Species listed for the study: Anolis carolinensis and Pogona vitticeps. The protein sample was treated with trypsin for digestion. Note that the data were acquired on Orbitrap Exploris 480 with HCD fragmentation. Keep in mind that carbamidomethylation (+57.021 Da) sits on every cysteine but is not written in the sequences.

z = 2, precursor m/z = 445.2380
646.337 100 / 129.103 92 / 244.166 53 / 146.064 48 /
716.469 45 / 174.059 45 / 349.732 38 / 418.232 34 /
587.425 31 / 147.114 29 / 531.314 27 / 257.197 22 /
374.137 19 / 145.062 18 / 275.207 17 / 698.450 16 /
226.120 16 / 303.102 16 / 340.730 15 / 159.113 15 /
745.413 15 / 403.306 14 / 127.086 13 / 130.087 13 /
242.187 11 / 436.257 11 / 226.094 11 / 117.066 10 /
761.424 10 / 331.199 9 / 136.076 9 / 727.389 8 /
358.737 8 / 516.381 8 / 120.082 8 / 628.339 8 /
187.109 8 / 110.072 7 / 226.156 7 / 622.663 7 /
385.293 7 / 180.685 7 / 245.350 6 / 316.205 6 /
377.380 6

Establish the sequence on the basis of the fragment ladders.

Precursor at m/z 445.2380 and 2+, hence neutral mass 888.461 Da.

Start at 19.018 (water plus a proton) and follow the y series from the C-terminus:
y1 147.114: +128.096 = K
y2 244.166: +97.052 = P
y3 331.199: +87.033 = S
y4 418.232: +87.033 = S
y5 531.314: +113.082 = L/I
y6 646.337: +115.023 = D
y7 745.413: +99.076 = V
From the end of the y ladder to the whole peptide (MH+): 144.06 = a gap (could be G + S, in either order)

Together the steps give {144.06}VDLSSPK, with each open stretch written as its mass. L = Leu or Ile.

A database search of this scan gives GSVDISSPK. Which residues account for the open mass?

GS weighs 144.053, for the gap of 144.06.
Its calculated mass is 888.455 Da, and the precursor gives 888.461.

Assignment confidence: 99%
Interpreted peaks: a2 = 117.066, y1-H2O = 129.103, y1-NH3 = 130.087, b2 = 145.062, y1 = 147.114, b3-H2O = 226.120, y2-H2O = 226.156, y2 = 244.166, y3 = 331.199, y4 = 418.232, y5 = 531.314, y6-H2O = 628.339, y6 = 646.337, y7 = 745.413